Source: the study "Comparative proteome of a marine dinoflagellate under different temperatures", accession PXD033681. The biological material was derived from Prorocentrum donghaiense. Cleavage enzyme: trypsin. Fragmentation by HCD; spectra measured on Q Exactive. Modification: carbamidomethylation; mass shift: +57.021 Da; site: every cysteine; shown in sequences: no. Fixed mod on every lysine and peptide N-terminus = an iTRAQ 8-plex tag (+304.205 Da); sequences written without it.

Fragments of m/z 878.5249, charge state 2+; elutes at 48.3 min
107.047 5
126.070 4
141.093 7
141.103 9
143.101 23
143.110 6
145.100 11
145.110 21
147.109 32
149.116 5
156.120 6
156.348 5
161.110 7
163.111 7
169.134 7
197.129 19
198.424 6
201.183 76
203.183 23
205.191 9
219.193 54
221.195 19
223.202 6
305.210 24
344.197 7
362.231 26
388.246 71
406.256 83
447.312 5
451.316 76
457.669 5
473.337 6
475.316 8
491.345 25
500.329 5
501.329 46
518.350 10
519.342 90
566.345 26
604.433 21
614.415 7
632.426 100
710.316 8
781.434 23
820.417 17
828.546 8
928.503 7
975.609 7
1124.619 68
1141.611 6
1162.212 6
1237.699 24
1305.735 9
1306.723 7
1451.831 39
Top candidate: TILPVFSQDK - high, 99%
Molecular formula: C67[13C]14H134N18[15N]2O22 | Error: -2.2 ppm | Explained intensity: 55% | Bonds covered: 7 of 9 | Order not fixed by the main ion series: P4-V5, S7-Q8
Peak annotations: y1 +K = 451.316, y2 +D = 566.345, y4 +SQ = 781.434, y5 +F = 928.503, y7 +PV = 1124.619, y8 +L = 1237.699, b1 +T = 406.256, b2 +I = 519.342, b3 +L = 632.426, b5 +PV = 828.546, b6 +F = 975.609, b9 +SQD = 1305.735, b2-H2O = 501.329, b3-H2O = 614.415, a2 = 491.345, a3 = 604.433, int. PV-CO = 169.134, int. PV = 197.129, int. PVF = 344.197, intact tag = 305.210